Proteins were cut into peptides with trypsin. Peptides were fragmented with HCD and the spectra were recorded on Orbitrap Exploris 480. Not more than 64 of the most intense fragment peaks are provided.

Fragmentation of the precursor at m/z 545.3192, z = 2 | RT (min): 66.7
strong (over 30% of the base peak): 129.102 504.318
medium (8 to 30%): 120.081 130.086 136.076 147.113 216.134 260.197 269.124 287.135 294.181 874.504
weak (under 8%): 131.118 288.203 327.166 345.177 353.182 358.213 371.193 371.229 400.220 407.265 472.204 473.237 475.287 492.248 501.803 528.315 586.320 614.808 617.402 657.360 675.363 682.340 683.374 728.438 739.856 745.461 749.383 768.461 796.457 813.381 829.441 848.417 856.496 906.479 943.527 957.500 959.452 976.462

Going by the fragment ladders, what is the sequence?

The precursor is at m/z 545.3192, its charge is 2+, and its neutral mass is 1088.624 Da.

Series: y; read from: C-terminus; start: water plus a proton (19.018):
y1 147.113: +128.095 = K
y2 294.181: +147.068 = F
y3 407.265: +113.084 = L/I
y4 504.318: +97.053 = P
y5 617.402: +113.084 = L/I
y6 745.461: +128.059 = Q
y7 874.504: +129.043 = E
Delta mass, final y ion to intact peptide (MH+): 215.13 = a gap (could be K + S, in either order)

Start at 1.007 (a proton) and follow the b series from the N-terminus:
b2 216.134: +215.127 = a gap (could be K + S, in either order)
b3 345.177: +129.043 = E
b4 473.237: +128.060 = Q
b5 586.320: +113.083 = L/I
b6 683.374: +97.054 = P
b7 796.457: +113.083 = L/I
b8 943.527: +147.070 = F
Gap from the last b ion to MH+ - H2O: 128.09 = K

Putting the steps together: {215.127}EQLPLFK. This is not a full sequence. L = Leu or Ile.

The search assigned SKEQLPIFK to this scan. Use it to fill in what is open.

Gap 215.127 -> SK (215.127)
Calculated mass 1088.623 Da; observed 1088.624 Da.

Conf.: confident, 99%
Ion assignments: 120.081 imm. F, 129.102 y1-H2O, 130.086 y1-NH3, 147.113 y1, 216.134 b2, 294.181 y2, 327.166 b3-H2O, 345.177 b3, 353.182 internal EQL-H2O, 358.213 internal PIF, 371.193 internal EQL, 407.265 y3, 473.237 b4, 501.803 y8++, 504.318 y4, 586.320 b5, 617.402 y5, 683.374 b6, 728.438 y6-NH3, 745.461 y6, 768.461 a7, 796.457 b7, 856.496 y7-H2O, 874.504 y7, 943.527 b8